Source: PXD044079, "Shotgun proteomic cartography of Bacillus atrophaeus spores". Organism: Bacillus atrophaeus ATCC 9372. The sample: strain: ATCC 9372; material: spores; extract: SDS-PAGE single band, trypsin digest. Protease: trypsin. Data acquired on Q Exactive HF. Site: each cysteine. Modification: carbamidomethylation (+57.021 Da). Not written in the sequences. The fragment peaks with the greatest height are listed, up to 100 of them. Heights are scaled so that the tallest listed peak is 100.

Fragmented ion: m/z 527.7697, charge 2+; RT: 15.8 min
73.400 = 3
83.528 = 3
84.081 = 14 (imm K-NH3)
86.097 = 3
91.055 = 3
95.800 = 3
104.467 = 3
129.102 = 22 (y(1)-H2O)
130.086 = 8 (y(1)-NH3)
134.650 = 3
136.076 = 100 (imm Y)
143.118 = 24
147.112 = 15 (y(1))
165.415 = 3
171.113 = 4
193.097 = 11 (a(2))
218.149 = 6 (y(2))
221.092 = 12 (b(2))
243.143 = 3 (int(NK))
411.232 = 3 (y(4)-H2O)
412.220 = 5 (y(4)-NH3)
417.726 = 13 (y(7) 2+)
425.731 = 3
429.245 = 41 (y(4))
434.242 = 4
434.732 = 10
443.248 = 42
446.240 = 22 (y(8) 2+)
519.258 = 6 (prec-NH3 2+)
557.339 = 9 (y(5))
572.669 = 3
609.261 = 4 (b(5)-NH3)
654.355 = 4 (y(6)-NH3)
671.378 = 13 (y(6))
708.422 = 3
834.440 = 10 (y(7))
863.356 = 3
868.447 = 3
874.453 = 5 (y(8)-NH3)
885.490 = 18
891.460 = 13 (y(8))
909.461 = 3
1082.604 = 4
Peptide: YGYNKPNAK
How sure: confident
Modifications: none | Formula: C48H71N13O14 | Calculated mass: 1053.5243 Da | Explained intensity: 69% | Backbone bonds with an ion: 7 of 8 | Taxon: Bacillus atrophaeus | Observed mass: 1053.525 Da | Residues the ladder does not order: P6-N7